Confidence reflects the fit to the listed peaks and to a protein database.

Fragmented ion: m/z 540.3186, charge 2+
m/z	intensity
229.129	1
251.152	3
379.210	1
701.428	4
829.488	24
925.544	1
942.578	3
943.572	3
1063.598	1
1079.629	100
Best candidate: HIQQK[+86.0368]LAR
Confidence: possible, 40%
Close rivals: something unlisted, possible, 60%
Labelled peaks:
| m/z | ion |
|---|---|
| 701.428 | y5 |
| 829.488 | y6 |
| 942.578 | y7 |
| 251.152 | b2 |
| 379.210 | b3 |
| 229.129 | y2-17 |
| 925.544 | y7-17 |
| 1079.629 | prec |

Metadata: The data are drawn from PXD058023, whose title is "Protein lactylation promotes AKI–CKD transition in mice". The sample was sourced from Mus musculus. Recorded for this sample: material: kidney. The digestion used trypsin. Instrument of acquisition: timsTOF Pro. Multiply charged fragments may be listed at their singly charged m/z, since the data were charge-deconvoluted.